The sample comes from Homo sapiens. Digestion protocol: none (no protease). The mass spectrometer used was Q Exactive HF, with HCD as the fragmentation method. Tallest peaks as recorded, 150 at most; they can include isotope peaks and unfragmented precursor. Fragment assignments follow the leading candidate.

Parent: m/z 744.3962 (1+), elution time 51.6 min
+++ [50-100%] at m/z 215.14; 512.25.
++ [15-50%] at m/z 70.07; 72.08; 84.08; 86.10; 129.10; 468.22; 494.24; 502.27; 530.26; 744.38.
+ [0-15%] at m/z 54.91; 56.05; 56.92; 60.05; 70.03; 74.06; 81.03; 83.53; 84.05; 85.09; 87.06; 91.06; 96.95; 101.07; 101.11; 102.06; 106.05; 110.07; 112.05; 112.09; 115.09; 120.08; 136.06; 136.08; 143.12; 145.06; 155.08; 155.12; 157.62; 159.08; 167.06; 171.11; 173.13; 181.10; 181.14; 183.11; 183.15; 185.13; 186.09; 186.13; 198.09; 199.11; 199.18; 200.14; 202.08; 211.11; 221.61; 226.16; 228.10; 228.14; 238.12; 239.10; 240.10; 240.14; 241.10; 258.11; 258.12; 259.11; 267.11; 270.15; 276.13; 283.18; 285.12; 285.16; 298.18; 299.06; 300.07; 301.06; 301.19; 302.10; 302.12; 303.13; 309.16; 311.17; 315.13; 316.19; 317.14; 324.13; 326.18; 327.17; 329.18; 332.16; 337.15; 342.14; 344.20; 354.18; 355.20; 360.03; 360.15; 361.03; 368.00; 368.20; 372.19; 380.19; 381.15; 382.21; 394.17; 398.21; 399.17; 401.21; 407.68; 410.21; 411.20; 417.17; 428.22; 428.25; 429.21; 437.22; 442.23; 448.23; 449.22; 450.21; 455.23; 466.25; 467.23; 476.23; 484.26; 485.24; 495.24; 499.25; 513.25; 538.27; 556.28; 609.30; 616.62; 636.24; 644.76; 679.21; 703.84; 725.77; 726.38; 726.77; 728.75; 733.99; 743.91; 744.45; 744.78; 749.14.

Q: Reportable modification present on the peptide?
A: No reportable modification.

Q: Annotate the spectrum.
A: 215.14 (y2 +PV); 316.19 (y3 +T); 171.11 (b2 +GL); 228.14 (b3 +G); 285.16 (b4 +G); 372.19 (b5 +S); 429.21 (b6 +G); 530.26 (b7 +T); 298.18 (y3-H2O); 355.20 (y4-H2O); 442.23 (y5-H2O); 499.25 (y6-H2O); 556.28 (y7-H2O); 354.18 (b5-H2O); 411.20 (b6-H2O); 512.25 (b7-H2O); 609.30 (b8-H2O); 143.12 (a2); 200.14 (a3); 344.20 (a5); 401.21 (a6); 502.27 (a7); 726.38 (precursor-H2O); 145.06 (int. GS); 159.08 (int. GT); 181.10 (int. TP-H2O); 199.11 (int. TP); 202.08 (int. GGS); 259.11 (int. GGSG); 303.13 (int. GSGT); 60.05 (S immonium); 70.07 (P immonium); 72.08 (V immonium); 74.06 (T immonium); 86.10 (L/I immonium); 513.25 (b7-H2O 13C)

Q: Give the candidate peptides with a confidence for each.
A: GLGGSGTPV
How sure: 0.99
Lower-ranked matches: none found

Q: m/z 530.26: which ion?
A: For m/z 530.26, the assignment is b7: the first 7 residues (GLGGSGT), charge 1+.

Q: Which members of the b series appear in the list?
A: b2, b3, b4, b5, b6 and b7.